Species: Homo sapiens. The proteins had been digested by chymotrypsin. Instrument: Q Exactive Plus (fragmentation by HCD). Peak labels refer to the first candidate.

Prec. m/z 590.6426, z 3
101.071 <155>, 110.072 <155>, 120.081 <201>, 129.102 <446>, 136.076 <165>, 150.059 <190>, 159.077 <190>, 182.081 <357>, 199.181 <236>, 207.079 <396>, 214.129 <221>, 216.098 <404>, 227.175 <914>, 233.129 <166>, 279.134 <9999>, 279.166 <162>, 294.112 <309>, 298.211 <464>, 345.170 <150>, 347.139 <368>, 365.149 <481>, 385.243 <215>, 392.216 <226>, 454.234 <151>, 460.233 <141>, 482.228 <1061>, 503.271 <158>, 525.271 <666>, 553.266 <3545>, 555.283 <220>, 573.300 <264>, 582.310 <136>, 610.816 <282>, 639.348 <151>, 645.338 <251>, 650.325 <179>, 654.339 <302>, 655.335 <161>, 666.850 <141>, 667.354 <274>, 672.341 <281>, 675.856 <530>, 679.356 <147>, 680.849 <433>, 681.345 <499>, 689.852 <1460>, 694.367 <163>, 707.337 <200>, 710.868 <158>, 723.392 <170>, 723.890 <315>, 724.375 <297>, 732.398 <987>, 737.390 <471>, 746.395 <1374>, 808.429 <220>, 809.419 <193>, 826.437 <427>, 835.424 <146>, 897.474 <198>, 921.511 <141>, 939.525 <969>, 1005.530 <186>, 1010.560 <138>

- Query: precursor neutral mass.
  The m/z less the proton mass (1.00728), all multiplied by 3, is 1768.906 Da.

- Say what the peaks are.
  182.081	y1
279.134	y2
392.216	y3
214.129	b2
345.170	b3
482.228	b4
553.266	b5
650.325	b6
707.337	b7
835.424	b8
1005.530	b10
503.271	b10 2+
610.816	b12 2+
654.339	b13 2+
689.852	b14 2+
746.395	b15 2+
645.338	b13-H2O 2+
680.849	b14-H2O 2+
681.345	b14-NH3 2+
737.390	b15-H2O 2+
454.234	a4
525.271	a5
159.077	internal SA
216.098	internal SQ
101.071	immonium Q
110.072	immonium H
136.076	immonium Y

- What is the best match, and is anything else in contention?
  GRMHAPGKGLSQSALPY
Confidence: 99%

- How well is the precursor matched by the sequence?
  Against the calculated m/z of 590.6420, the error is +1.0 ppm.